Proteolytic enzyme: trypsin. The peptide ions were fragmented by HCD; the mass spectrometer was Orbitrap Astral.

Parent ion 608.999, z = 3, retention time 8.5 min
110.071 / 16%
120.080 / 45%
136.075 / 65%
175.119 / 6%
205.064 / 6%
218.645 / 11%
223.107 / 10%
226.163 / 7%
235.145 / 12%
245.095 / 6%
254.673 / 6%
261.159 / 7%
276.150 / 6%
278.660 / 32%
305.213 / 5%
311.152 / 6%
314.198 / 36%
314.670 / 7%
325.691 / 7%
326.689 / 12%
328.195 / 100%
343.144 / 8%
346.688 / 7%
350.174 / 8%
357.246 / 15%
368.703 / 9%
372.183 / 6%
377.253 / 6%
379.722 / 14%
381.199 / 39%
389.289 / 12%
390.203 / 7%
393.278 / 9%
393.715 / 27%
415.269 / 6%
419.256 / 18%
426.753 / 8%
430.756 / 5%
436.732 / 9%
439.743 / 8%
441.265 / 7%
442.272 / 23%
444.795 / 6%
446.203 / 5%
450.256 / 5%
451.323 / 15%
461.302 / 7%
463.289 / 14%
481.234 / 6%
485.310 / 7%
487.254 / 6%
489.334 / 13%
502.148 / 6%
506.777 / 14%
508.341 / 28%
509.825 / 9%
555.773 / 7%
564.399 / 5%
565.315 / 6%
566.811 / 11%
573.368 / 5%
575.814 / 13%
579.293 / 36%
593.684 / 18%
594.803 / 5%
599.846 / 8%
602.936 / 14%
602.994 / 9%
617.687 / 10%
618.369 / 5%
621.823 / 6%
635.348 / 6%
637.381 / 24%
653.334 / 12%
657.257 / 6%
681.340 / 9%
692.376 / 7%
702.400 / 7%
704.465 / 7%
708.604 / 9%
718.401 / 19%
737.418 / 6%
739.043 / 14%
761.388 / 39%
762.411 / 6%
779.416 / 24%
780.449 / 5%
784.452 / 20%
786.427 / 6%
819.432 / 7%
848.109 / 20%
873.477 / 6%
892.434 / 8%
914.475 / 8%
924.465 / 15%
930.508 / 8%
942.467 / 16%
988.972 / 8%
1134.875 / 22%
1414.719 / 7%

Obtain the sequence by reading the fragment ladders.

The 3+ precursor at m/z 608.999 corresponds to a neutral mass of 1823.975 Da.

y ladder, starting at 19.018 for water plus a proton, read from the C-terminus:
y1 451.323: +432.305 = K(+304.21)
y2 508.341: +57.018 = G
y3 637.381: +129.040 = E
y4 784.452: +147.071 = F
Step from the last y ion to MH+: 1040.53 = a stretch of undetermined residues

b series read N-terminus first; origin at a proton (1.007):
b1 419.256: +418.249 = N with the terminal +304.21
b2 579.293: +160.037 = C(+57.02)
b3 692.376: +113.083 = L/I
b4 779.416: +87.040 = S
b5 942.467: +163.051 = Y

b 942.467 plus y 784.452 differs from the neutral mass plus two protons by 99.07 = V

Matched peptide: [+304.2071]-NC[+57.0215]ISYVFEGK[+304.2071]. Calculated mass: 1823.974 Da. The masses do not tell L from I, so that choice is not read from the ladders.

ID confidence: almost certain
Fragment assignments: 451.323 y1, 226.163 y1^2, 508.341 y2, 254.673 y2^2, 637.381 y3, 784.452 y4, 442.272 y5^2, 419.256 b1, 579.293 b2, 692.376 b3, 779.416 b4, 942.467 b5, 761.388 b4-H2O, 924.465 b5-H2O, 914.475 a5, 602.994 precursor-H2O^3, 350.174 int SYV, 120.080 immonium F, 136.075 immonium Y, 305.213 cleaved tag